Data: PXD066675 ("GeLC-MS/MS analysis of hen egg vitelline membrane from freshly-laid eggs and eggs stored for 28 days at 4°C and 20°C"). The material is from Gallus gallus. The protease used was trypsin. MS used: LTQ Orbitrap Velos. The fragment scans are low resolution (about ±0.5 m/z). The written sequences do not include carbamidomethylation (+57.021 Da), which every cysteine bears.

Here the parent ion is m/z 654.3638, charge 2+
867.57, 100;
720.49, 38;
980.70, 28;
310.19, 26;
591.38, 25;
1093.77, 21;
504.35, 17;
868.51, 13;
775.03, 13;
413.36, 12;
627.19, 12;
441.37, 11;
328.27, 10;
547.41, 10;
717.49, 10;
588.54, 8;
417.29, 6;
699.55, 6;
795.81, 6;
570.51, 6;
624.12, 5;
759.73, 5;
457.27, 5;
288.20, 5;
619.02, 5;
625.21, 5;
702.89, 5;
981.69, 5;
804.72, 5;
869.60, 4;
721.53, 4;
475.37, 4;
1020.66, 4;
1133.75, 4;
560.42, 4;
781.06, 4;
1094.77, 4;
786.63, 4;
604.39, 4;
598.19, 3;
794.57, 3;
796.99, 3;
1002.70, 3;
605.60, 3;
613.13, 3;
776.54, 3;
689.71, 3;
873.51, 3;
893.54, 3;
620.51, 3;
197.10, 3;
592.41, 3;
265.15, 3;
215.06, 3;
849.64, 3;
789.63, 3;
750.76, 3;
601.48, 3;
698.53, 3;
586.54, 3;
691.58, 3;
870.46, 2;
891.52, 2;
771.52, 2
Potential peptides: {"ITLIFESSEIR": "secure"}
Modified residues: none
Formula: C59H98N14O19
Calculated monoisotopic mass: 1306.7133 Da
Intensity explained: 73%
Bonds covered: 9 of 10
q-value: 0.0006
Residues the ladder does not order: I1-T2
Peak assignments: 867.57 y7 | 720.49 y6 | 980.70 y8 | 310.19 b3-H2O | 591.38 y5 | 1093.77 y9 | 504.35 y4 | 868.51 y7 M+1 | 413.36 a4 | 441.37 b4 | 328.27 b3 | 547.41 y9++ | 717.49 b6 | 588.54 b5 | 417.29 y3 | 699.55 b6-H2O | 570.51 b5-H2O | 288.20 y2 | 981.69 y8 M+1 | 721.53 y6 M+1 | 1020.66 b9 | 1133.75 b10 | 560.42 a5 | 1094.77 y9 M+1 | 776.54 a7 | 873.51 b8-H2O | 197.10 b2-H2O | 592.41 y5 M+1 | 891.52 b8